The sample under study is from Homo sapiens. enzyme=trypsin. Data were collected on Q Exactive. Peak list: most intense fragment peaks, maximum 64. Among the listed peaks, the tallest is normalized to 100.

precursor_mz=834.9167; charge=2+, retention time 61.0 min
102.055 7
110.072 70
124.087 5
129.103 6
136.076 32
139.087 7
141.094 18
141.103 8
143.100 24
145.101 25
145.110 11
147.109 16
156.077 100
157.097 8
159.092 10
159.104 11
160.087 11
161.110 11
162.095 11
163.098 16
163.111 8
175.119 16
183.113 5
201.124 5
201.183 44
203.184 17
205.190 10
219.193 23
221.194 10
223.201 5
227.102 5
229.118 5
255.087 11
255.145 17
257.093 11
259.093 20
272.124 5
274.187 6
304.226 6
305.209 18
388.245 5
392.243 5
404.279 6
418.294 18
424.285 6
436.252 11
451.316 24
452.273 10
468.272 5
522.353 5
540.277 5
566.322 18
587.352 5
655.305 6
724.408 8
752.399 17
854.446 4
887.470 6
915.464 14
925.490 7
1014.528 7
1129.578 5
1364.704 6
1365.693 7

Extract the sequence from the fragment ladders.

The precursor at m/z 834.9167, charge 2+, has a neutral mass of 1667.819 Da.

y series, C-terminal residue first, counted from water plus a proton (19.018):
y1 156.077: +137.059 = H
y2 255.145: +99.068 = V
y 540.277: +285.132 = possibly E + R, or V + W (order not shown)
y 655.305: +115.028 = D
Subtracting the last y ion from MH+: 1013.52 = unidentified residues

For the b series, read from the N-terminus and start from a proton (1.007):
b1 452.273: +451.266 = F with the terminal +304.21
b2 566.322: +114.049 = N
b3 752.399: +186.077 = W
b4 915.464: +163.065 = Y
b5 1014.528: +99.064 = V

These singly charged ions give only part of the sequence: [iTRAQ8plex]-FNWYVD[285.132]VH.

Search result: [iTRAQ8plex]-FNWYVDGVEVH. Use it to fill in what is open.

285.132 = GVE (calculated 285.132)
Its calculated mass is 1667.825 Da, and the precursor gives 1667.819.

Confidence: secure
Peaks accounted for:
ion	m/z
Imm-E	102.055
Imm-H	110.072
Imm-Y	136.076
y1	156.077
Imm-W	159.092
y2	255.145
VDG internal	272.124
a1	424.285
b1	452.273
y5	540.277
b2	566.322
y6	655.305
a3	724.408
b3	752.399
a4	887.470
b4	915.464
b5	1014.528
b6	1129.578